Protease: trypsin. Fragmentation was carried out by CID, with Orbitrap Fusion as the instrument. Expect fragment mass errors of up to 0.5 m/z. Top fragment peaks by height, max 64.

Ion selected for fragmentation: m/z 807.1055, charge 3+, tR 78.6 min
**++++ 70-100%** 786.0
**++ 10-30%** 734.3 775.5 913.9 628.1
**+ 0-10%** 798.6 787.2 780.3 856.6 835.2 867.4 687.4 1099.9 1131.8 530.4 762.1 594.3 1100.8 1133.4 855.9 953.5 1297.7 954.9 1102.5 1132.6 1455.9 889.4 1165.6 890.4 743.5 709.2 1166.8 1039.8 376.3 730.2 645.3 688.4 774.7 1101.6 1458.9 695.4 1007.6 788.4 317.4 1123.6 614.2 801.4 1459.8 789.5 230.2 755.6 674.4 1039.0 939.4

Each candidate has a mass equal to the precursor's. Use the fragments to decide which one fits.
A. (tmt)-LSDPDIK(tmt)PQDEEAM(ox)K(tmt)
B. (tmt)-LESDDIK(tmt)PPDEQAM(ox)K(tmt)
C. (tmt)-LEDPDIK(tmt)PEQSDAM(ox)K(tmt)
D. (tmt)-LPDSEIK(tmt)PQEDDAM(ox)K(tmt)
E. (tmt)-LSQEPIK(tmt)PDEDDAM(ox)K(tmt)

Candidate E, (tmt)-LSQEPIK(tmt)PDEDDAM(ox)K(tmt). Matched b and y ions per candidate: 7 for A, 6 for B, 6 for C, 10 for D and 14 for E.

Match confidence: 0.99
Labelled peaks: 734.3 (b9++), 913.9 (b12++), 628.1 (b7++), 798.6 (b10++), 867.4 (y11++), 687.4 (b4+), 530.4 (a3+), 762.1 (y9++), 594.3 (y3+), 855.9 (b11++), 953.5 (y6+), 688.4 (b4+ iso1)